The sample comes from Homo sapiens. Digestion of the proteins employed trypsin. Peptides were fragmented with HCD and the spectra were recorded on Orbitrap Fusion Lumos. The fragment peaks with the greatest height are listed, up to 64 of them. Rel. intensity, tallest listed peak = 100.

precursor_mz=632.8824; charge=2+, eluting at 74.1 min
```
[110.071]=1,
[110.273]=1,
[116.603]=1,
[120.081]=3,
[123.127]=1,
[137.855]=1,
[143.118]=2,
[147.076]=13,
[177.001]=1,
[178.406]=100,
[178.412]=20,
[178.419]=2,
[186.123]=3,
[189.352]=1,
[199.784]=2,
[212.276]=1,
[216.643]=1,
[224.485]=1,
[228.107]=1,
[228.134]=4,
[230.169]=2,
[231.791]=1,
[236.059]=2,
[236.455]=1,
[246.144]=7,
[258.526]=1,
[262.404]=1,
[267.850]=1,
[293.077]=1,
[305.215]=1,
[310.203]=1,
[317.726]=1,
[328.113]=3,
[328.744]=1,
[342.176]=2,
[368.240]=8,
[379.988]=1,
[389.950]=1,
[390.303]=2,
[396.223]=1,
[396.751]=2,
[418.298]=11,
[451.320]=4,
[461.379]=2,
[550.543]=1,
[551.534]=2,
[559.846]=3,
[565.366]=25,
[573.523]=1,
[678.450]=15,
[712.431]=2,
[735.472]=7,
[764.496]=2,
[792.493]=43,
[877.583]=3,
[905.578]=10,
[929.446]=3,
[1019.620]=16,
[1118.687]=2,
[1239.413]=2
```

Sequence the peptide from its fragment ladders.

The 2+ precursor ion, m/z 632.8824, has neutral mass 1263.750 Da.

b series (read from the N-terminus; start 1.007, a proton):
b1 418.298: +417.291 = L/I with the terminal +304.21
b2 565.366: +147.068 = F
b3 678.450: +113.084 = L/I
b4 735.472: +57.022 = G
b5 792.493: +57.021 = G
b6 905.578: +113.085 = L/I
b7 1019.620: +114.042 = N
b8 1118.687: +99.067 = V
MH+ - H2O - last b ion: 128.06 = Q

Matched peptide: [+304.2071]-LFIGGLNVQ. Calculated mass: 1263.751 Da. Note that the steps do not separate L from I.

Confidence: very strong, 99%
Labelled peaks: {"y1": 147.076, "y2": 246.144, "b1": 418.298, "b2": 565.366, "b3": 678.450, "b4": 735.472, "b5": 792.493, "b6": 905.578, "b7": 1019.620, "b8": 1118.687, "y2-H2O": 228.134, "y3-H2O": 342.176, "a1": 390.303, "a5": 764.496, "a6": 877.583, "imm(F)": 120.081, "tag ion": 305.215}